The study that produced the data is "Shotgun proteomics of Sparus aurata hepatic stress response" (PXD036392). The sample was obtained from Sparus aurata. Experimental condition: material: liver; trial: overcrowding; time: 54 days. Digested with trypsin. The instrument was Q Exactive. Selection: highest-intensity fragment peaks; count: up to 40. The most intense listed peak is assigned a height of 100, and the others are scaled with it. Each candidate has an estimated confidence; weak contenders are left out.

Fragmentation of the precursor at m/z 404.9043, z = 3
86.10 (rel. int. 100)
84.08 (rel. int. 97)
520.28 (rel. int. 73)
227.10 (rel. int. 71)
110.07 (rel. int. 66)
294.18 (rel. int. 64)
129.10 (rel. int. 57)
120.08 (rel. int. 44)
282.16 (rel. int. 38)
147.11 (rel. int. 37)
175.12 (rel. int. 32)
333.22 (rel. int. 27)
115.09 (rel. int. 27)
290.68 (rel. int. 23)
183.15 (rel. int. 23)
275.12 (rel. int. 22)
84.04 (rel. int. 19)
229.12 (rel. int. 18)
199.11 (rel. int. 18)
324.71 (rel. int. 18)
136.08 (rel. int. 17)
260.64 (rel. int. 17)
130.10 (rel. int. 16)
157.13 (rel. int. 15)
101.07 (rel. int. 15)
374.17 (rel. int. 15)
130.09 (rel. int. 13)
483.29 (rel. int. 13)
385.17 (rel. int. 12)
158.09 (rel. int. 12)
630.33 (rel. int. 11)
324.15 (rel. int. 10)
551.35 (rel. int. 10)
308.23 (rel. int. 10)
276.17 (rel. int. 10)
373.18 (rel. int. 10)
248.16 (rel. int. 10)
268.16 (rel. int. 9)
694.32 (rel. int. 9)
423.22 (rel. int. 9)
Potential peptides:
1) KKPEPIPEFK, probability 0.99
Mods: none
Formula: C58H93N13O15
Precursor error: -0.3 ppm
Explained intensity: 65%
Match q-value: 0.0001
From protein: NADPH--cytochrome P450 reductase (POR, A0A671WTI9)
Neutral mass: 1211.691 Da
Matched peaks: immonium E-H2O 84.04, immonium K-NH3 84.08, immonium L/I 86.10, immonium F 120.08, b2++ 129.10, y1-NH3 130.09, y1 147.11, int(PE-CO) 199.11, int(PE) 227.10, y4++ 260.64, y2-H2O 276.17, b5-NH3++ 282.16, b5++ 290.68, y2 294.18, int(PEP) 324.15, int(PEF) 374.17, y3 423.22, b4 483.29, y4 520.28